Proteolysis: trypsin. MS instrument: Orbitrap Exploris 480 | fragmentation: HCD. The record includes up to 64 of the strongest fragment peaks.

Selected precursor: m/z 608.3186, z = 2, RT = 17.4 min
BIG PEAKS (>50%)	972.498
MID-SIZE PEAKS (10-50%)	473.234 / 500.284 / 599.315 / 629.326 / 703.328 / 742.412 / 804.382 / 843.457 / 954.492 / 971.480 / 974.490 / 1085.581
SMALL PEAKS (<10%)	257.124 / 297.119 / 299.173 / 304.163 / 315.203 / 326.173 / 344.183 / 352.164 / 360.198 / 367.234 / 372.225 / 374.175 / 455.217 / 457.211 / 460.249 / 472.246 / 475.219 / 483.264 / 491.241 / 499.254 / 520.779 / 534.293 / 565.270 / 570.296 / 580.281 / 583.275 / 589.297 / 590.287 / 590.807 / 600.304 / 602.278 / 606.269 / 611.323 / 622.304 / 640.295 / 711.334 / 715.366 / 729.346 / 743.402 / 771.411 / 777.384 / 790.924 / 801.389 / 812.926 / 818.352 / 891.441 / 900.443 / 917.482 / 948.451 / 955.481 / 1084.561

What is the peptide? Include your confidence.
{"QLGITNEGVER": "99%"}

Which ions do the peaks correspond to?
299.173	b3
304.163	y2
460.249	y4
589.297	y5
599.315	p-H2O²⁺
703.328	y6
804.382	y7
900.443	y8-NH3
917.482	y8
974.490	y9
Probable second peptide in the scan: MIAGQLEPDGGK (2+, m/z 608.30): y5 473.234, y6 602.278, y7 715.366, y10 971.480, y11 1084.561